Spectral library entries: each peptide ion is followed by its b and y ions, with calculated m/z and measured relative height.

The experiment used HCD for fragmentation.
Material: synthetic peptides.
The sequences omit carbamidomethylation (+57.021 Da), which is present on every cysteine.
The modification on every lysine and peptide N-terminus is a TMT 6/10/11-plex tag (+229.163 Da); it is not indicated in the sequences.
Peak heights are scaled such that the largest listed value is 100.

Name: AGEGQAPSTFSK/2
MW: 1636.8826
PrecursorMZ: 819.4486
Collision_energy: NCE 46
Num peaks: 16
301.207 61 b1
358.229 42 b2
376.276 40 y1
463.308 45 y2
487.271 66 b3
544.293 58 b4
610.376 20 y3
672.351 100 b5
711.424 11 y4
743.389 28 b6
798.456 7 y5
840.441 2 b7
895.509 22 y6
927.473 4 b8
966.546 5 y7
1028.521 1 b9

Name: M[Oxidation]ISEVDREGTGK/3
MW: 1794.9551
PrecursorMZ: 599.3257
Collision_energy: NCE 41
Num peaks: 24
267.676 1 y3^2
376.276 23 y1
377.206 12 b1
433.297 65 y2
438.759 100 y6^2
490.290 4 b2
496.272 5 y7^2
534.345 26 y3
538.784 3 b7^2
545.806 35 y8^2
577.322 7 b3
591.366 72 y4
610.328 20 y9^2
653.844 22 y10^2
682.340 4 b10^2
706.364 14 b4
710.386 32 y11^2
720.409 53 y5
805.433 4 b5
876.510 4 y6
991.537 1 y7
1262.625 5 b9
1306.680 3 y10
1420.694 26 b11

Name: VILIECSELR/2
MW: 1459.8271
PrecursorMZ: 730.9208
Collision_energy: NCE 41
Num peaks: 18
175.119 81 y1
288.203 84 y2
329.239 100 b1
417.246 4 y3
442.323 75 b2
504.278 11 y4
555.407 95 b3
664.308 38 y5
668.491 49 b4
793.351 15 y6
797.533 33 b5
906.435 24 y7
957.564 8 b6
1019.519 34 y8
1044.596 5 b7
1132.603 39 y9
1173.639 4 b8
1286.723 7 b9

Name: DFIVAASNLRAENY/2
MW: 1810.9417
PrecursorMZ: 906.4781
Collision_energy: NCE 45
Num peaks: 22
182.081 2 y1
296.124 2 y2
345.197 100 b1
440.220 2 y7^2
492.266 59 b2
605.350 48 b3
652.305 3 y5
658.880 2 b10^2
704.418 34 b4
758.920 1 b12^2
765.389 3 y6
775.455 20 b5
846.492 8 b6
933.524 3 b7
966.464 2 y8
1037.501 2 y9
1047.567 3 b8
1108.538 7 y10
1160.651 1 b9
1207.607 5 y11
1320.691 2 y12
1467.759 3 y13

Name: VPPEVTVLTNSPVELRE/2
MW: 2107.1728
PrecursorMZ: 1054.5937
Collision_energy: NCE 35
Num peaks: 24
304.162 3 y2
329.239 100 b1
417.246 17 y3
426.291 5 b2
546.288 2 y4
579.312 1 y10^2
652.387 4 b4
742.409 9 y6
751.455 2 b5
829.441 7 y7
841.952 2 y15^2
852.503 2 b6
890.478 56 y16^2
943.484 7 y8
1044.532 15 y9
1064.655 2 b8
1157.616 18 y10
1256.684 9 y11
1357.732 13 y12
1366.778 1 b11
1456.801 8 y13
1585.843 4 y14
1682.896 6 y15
1779.949 28 y16

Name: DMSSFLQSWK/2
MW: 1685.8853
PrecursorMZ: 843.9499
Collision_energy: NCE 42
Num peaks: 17
345.197 100 b1
376.276 65 y1
476.238 32 b2
562.355 28 y2
563.270 30 b3
649.387 31 y3
650.302 43 b4
777.446 14 y4
797.370 40 b5
890.530 8 y5
910.454 21 b6
1037.598 2 y6
1038.513 13 b7
1124.630 2 y7
1125.545 5 b8
1211.662 3 y8
1342.703 1 y9

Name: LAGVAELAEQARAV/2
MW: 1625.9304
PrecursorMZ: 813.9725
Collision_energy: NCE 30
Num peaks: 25
189.123 3 y2
343.254 100 b1
345.224 6 y3
414.291 59 b2
416.262 8 y4
471.313 29 b3
544.320 31 y5
570.381 43 b4
641.418 22 b5
673.363 9 y6
719.914 51 b12^2
744.400 14 y7
755.433 19 b13^2
770.461 46 b6
857.484 21 y8
883.545 21 b7
954.582 16 b8
986.527 13 y9
1057.564 27 y10
1083.625 20 b9
1156.632 6 y11
1211.683 3 b10
1213.654 27 y12
1282.720 3 b11
1284.691 39 y13

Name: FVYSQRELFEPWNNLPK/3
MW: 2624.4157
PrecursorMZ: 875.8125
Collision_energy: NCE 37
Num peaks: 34
237.168 2 y2^2
376.276 21 y1
377.239 26 b1
473.328 100 y2
476.307 20 b2
505.785 5 b6^2
570.306 5 b7^2
586.413 9 y3
626.848 5 b8^2
639.370 15 b3
700.382 5 b9^2
700.456 3 y4
726.402 8 b4
764.904 21 b10^2
813.430 9 b11^2
814.498 7 y5
854.461 6 b5
906.470 5 b12^2
963.491 11 b13^2
994.034 1 y14^2
1000.578 2 y6
1010.562 2 b6
1020.512 10 b14^2
1075.565 1 y15^2
1077.055 1 b15^2
1097.630 8 y7
1125.099 1 y16^2
1125.581 2 b16^2
1139.605 2 b7
1226.673 3 y8
1252.689 2 b8
1399.757 3 b9
1528.800 9 b10
1811.932 1 b12

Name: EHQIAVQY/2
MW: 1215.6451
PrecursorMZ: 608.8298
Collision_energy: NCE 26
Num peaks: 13
182.081 4 y1
310.140 20 y2
369.211 36 b4^2
404.729 100 b5^2
409.208 5 y3
454.264 32 b6^2
496.272 8 b2
518.293 28 b7^2
624.330 18 b3
737.414 24 b4
808.451 44 b5
907.520 64 b6
1035.578 3 b7

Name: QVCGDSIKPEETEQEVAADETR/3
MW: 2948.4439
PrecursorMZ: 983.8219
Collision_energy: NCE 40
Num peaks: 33
175.119 43 y1
276.167 73 y2
358.229 100 b1
405.209 64 y3
457.297 34 b2
520.236 11 y4
591.273 10 y5
617.328 14 b3
662.310 18 y6
673.879 35 b8^2
722.405 1 b9^2
761.379 24 y7
786.926 7 b10^2
789.376 69 b5
851.448 10 b11^2
876.408 38 b6
901.972 3 b12^2
966.493 9 b13^2
980.987 5 y15^2
989.492 25 b7
1018.480 17 y9
1030.522 6 b14^2
1081.045 8 y17^2
1095.043 6 b15^2
1144.578 2 b16^2
1147.523 10 y10
1215.615 2 b18^2
1248.570 15 y11
1346.750 4 b8
1377.613 11 y12
1388.173 2 b21^2
1506.655 4 y13
1603.708 44 y14